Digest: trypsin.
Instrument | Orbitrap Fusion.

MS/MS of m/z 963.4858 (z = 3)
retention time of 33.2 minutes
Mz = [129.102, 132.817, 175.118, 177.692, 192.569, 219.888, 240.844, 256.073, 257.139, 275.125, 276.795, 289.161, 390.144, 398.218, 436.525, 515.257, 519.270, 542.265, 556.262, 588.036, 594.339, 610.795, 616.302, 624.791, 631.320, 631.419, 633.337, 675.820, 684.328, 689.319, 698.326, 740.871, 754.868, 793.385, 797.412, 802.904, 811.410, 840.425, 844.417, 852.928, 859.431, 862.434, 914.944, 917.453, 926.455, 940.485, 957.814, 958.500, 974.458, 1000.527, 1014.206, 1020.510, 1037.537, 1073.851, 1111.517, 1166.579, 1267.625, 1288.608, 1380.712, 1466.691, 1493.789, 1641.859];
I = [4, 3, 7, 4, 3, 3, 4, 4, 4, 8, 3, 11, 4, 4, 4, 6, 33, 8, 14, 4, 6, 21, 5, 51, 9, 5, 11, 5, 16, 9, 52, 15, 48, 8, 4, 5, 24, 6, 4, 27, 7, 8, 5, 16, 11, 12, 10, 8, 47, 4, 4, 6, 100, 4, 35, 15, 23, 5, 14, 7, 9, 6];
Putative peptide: YLRAEPEDHHFLLTEPPLNTPENR [99%]
Mods: none; Share of listed intensity explained: 75%; Cleavages seen: 15 of 23; Precursor neutral mass: 2887.436 Da; Residues the ladder does not order: Y1-E5, P6-E7, P17-N19, P21-E22
Fragment annotation:
y1	175.118
y2	289.161
y4	515.257
y5	616.302
y8	940.485
y9	1037.537
y9++	519.270
y10	1166.579
y11	1267.625
y12	1380.712
y13	1493.789
b5	633.337
b7	859.431
b8	974.458
b9	1111.517
b9++	556.262
b10++	624.791
b11++	698.326
b12++	754.868
b13++	811.410
b15++	926.455
y9-NH3	1020.510
b11-H2O++	689.319
b14-H2O++	852.928
b15-H2O++	917.453
precursor-NH3+++	957.814
internal-HH	275.125
internal-HFL	398.218